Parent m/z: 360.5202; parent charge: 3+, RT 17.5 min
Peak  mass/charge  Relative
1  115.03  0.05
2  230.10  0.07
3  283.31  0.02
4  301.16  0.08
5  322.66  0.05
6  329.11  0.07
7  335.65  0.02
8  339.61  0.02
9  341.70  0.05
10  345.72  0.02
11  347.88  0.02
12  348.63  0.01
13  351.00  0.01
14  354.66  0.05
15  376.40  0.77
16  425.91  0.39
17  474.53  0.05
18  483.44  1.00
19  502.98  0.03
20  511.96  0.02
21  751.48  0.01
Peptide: GGDVGEVYKR
Probability correct: 0.99
Also possible: none
Modifications: none
Elemental formula: C46H74N14O16
Error: -1.8 ppm
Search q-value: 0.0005
Residues whose order the peaks leave open: G5-E6, V7-R10
Ion assignments: 115.03 (b2), 230.10 (b3), 283.31 (y4++), 301.16 (a4), 322.66 (y8+++), 329.11 (b4), 341.70 (y9+++), 354.66 (precursor-H2O+++), 376.40 (y6++), 425.91 (y7++), 483.44 (y8++), 502.98 (y9-H2O++), 751.48 (y6)

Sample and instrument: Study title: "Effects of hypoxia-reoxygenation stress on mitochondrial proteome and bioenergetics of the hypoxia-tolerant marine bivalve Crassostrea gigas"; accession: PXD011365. The origin of the sample is Magallana gigas. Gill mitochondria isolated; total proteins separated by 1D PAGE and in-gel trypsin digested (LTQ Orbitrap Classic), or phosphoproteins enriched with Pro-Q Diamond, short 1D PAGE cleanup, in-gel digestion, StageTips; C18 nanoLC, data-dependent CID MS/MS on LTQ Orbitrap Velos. Recorded for this sample: material: gill mitochondria. Protease: trypsin. The fragmentation method was CID. MS2 resolution: low (0.5 m/z tolerance).